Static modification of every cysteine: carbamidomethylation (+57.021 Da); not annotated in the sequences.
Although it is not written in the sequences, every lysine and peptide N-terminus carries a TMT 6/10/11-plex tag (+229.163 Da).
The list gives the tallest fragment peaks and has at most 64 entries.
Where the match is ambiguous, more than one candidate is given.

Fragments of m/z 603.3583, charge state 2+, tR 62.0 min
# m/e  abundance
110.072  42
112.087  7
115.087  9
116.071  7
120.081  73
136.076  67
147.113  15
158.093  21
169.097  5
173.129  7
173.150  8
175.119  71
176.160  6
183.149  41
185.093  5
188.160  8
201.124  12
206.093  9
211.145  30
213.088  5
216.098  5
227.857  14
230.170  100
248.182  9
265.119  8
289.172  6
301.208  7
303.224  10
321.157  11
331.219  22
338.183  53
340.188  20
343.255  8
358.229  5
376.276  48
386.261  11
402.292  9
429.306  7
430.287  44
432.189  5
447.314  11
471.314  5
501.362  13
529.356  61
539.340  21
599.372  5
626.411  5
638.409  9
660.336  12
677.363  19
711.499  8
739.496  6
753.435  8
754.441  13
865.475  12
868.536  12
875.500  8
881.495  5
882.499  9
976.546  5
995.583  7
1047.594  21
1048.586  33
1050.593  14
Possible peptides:
1. TVVPLEYR | 99%
Modifications: only the fixed ones
Mass error: +0.2 ppm
Share of listed intensity explained: 50%
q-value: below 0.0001
Protein: Probable cytochrome P450 6a20 (Cyp6a20, Q9V773)
Location: 475-482
Species: Drosophila melanogaster
Neutral mass: 1204.702 Da
Peaks accounted for:
ion	m/z
y1	175.119
y2	338.183
y5	677.363
y7	875.500
b1	331.219
b2	430.287
b3	529.356
b4	626.411
b5	739.496
b6	868.536
y1-NH3	158.093
y2-NH3	321.157
y5-NH3	660.336
a1	303.224
a2	402.292
a3	501.362
a5	711.499
int(PLE)	340.188
imm R-NH3	112.087
imm Y	136.076
tag ion	230.170

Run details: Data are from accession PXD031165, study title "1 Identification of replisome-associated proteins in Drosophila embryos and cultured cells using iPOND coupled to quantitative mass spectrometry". The origin of the sample is Drosophila melanogaster. Recorded for this sample: extract: iPOND streptavidin pull-down of EdU-labelled nascent chromatin; multiplexed conditions: EdU pulse and thymidine chase replicates. The sample was digested using trypsin. Fragmentation technique: HCD.